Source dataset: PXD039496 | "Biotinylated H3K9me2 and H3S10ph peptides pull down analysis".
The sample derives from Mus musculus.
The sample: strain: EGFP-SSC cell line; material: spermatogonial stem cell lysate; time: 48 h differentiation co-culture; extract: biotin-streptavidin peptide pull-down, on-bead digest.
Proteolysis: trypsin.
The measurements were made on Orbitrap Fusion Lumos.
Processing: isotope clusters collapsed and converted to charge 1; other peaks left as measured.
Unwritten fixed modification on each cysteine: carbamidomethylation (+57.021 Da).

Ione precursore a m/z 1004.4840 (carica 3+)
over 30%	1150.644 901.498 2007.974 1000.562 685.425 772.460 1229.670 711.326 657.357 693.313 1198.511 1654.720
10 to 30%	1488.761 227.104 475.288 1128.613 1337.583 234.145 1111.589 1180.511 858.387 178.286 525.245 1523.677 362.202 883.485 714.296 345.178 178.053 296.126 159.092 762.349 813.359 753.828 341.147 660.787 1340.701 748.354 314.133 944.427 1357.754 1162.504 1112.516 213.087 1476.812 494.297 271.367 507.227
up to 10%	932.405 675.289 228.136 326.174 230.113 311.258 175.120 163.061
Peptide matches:
  GHTQTWPDTSSPEVMQTQVESPLLQSK, 0.99
Chemical formula: C129H203N35O46S
Calculated mass: 3010.4342 Da
Backbone bonds with an ion: 14 of 26
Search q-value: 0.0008
From protein: Serine/arginine repetitive matrix protein 2 (Srrm2, Q8BTI8)
Residues: 1028-1054
Fragment matches: 234.15 y2+, 362.20 y3+, 475.29 y4+, 685.43 y6+, 772.46 y7+, 901.50 y8+, 1000.56 y9+, 1128.61 y10+, 1229.67 y11+, 1357.75 y12+, 1488.76 y13+, 525.25 b5+, 711.33 b6+, 1198.51 b11+, 1523.68 b14+, 762.35 b14++, 1654.72 b15+, 345.18 y3-NH3+, 883.49 y8-H2O+, 1111.59 y10-NH3+, 1340.70 y12-NH3+, 507.23 b5-H2O+, 693.31 b6-H2O+, 1180.51 b11-H2O+, 753.83 b14-NH3++, 213.09 int(PD), 227.10 int(PE), 228.14 int(QV), 230.11 int(TQ), 296.13 int(PDT-H2O), 314.13 int(PDT), 326.17 int(PEV), 159.09 imm(W)